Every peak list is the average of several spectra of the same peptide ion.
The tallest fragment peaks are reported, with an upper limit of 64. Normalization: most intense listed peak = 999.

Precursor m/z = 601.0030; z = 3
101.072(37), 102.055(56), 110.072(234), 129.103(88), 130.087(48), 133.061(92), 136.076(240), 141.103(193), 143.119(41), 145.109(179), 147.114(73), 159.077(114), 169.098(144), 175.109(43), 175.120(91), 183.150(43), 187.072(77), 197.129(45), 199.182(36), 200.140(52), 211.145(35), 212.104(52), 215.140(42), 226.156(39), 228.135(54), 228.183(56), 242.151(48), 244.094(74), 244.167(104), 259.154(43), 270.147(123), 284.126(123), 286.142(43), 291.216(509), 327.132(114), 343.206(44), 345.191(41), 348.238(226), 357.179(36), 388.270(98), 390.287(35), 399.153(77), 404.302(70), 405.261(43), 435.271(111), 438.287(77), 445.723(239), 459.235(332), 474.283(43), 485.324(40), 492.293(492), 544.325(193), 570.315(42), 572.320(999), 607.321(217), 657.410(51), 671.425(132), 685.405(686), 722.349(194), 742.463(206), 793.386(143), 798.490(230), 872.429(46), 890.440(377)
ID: [iTRAQ4plex]-AENLIIIPADDGSGK[iTRAQ4plex]
Conf.: near certain, 99%
PTMs: an iTRAQ 4-plex tag on the N-terminus and an iTRAQ 4-plex tag on K15
Bonds covered: 13 of 14
Order taken from the database: A1-E2
What each peak is: 291.216 (y1), 348.238 (y2), 435.271 (y3), 492.293 (y4), 607.321 (y5), 722.349 (y6), 793.386 (y7), 890.440 (y8), 445.723 (y8^2), 345.191 (b2), 459.235 (b3), 572.320 (b4), 685.405 (b5), 798.490 (b6), 474.283 (y4-H2O), 872.429 (y8-H2O), 544.325 (a4), 657.410 (a5), 141.103 (internal PA-CO), 159.077 (internal AD-CO), 169.098 (internal PA), 183.150 (internal IP-CO), 187.072 (internal AD), 200.140 (internal NL-CO), 211.145 (internal IP), 228.135 (internal NL), 244.094 (internal EN), 284.126 (internal PAD), 357.179 (internal ENL), 399.153 (internal PADD), 102.055 (imm E), 145.109 (tag ion)

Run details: Sample: Plasmodium falciparum. Fragmentation was carried out by HCD.